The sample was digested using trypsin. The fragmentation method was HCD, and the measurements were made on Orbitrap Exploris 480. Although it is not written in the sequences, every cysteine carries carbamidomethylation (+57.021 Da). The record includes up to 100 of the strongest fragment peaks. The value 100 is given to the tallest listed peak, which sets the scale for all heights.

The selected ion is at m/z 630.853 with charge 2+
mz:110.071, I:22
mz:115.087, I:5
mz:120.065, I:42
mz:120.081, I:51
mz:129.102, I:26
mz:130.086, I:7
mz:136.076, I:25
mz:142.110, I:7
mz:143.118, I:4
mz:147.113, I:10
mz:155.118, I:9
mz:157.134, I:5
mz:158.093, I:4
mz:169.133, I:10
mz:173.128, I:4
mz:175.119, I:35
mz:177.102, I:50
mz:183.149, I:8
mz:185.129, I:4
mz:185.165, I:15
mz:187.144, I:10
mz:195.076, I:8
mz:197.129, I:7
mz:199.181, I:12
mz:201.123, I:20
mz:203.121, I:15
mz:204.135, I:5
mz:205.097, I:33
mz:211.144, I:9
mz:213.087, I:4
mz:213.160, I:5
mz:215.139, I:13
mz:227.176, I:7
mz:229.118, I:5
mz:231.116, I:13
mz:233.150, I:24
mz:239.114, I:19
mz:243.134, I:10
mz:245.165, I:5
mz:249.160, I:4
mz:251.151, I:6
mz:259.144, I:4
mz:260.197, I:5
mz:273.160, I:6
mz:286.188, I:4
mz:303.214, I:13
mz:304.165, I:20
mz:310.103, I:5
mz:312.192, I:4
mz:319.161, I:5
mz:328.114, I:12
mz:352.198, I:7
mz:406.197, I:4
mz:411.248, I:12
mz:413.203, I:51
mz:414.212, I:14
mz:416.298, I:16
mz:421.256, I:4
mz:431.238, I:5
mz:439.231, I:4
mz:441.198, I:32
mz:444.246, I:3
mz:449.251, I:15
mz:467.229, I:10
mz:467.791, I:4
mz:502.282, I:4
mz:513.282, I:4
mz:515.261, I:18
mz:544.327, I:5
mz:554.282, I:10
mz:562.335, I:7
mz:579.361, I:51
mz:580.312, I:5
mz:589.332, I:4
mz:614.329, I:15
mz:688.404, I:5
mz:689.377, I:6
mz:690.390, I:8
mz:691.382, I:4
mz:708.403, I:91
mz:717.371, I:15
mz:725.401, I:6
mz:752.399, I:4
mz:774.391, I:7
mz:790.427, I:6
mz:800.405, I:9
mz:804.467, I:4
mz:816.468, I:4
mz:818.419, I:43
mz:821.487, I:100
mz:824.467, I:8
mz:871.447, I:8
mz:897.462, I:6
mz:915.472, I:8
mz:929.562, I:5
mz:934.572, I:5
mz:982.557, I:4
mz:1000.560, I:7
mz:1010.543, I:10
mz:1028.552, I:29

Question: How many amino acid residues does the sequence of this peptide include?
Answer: 11 residues in total.

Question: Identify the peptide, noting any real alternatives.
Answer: GFVYIHTPIIT
Confidence in the match: high

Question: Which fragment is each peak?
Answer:
H immonium	110.071
y(1)	120.065
F immonium	120.081
Y immonium	136.076
a(2)	177.102
b(2)	205.097
y(2)-H2O	215.139
y(2)	233.150
b(3)	304.165
int(TPI)	312.192
int(IHT)	352.198
int(YIH)	414.212
a(4)	439.231
int(IHTP)	449.251
b(4)	467.229
int(VYIH)	513.282
int(YIHT)	515.261
b(5)	580.312
a(6)	689.377
b(6)	717.371
a(7)	790.427
b(7)-H2O	800.405
b(7)	818.419
b(8)-H2O	897.462
b(8)	915.472
a(9)	1000.560
b(9)-H2O	1010.543
b(9)	1028.552

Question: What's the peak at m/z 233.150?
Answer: The m/z 233.150 peak is y(2), meaning the last 2 residues (IT), charge 1+.

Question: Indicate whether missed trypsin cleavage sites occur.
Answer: Zero missed sites.